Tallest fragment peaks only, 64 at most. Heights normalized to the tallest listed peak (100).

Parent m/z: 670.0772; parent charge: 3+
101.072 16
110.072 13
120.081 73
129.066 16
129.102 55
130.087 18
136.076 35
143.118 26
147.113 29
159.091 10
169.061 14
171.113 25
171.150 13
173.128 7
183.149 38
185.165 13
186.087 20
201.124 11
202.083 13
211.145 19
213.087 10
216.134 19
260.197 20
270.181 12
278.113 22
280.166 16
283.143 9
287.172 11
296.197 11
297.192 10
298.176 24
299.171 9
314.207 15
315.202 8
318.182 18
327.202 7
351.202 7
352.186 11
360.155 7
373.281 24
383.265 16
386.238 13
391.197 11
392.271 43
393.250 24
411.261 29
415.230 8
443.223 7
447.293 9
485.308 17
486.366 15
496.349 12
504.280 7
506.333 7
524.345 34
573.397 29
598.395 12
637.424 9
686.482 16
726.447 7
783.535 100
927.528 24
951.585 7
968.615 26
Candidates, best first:
1) SKVAVLGASGGIGQPLSLLLK - 99%
Monoisotopic mass: 2007.2092 Da
Intensity explained: 57%
Bond coverage: 15 of 20
Neutral mass: 2007.210 Da
Peak assignments: y7 (783.535) | y1-H2O (129.102) | y7^2+ (392.271) | int. PLSLL (524.345) | int. PLSL (411.261) | y5 (573.397) | y1 (147.113) | y9 (968.615) | b11 (927.528) | y3 (373.281) | b3-NH3 (298.176) | y2 (260.197) | b2 (216.134) | y1-NH3 (130.087) | b5 (485.308) | Imm-Q (101.072) | y7-H2O^2+ (383.265) | y6 (686.482) | y4 (486.366) | int. LSL (314.207) | int. SGG (202.083) | b4 (386.238) | int. VAV (270.181) | b6 (598.395) | int. LSL-H2O (296.197) | b3-H2O (297.192) | int. GQP (283.143) | int. IGQ (299.171) | int. PLSLLL (637.424) | y8-H2O^2+ (447.293) | b3 (315.202) | y9-NH3 (951.585) | b8 (726.447)

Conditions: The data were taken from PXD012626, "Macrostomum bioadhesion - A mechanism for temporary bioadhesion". Species sampled: Macrostomum lignano. The sample: strain: DV1. The peptides come from proteins digested with trypsin. Instrument = Q Exactive; fragmentation = HCD.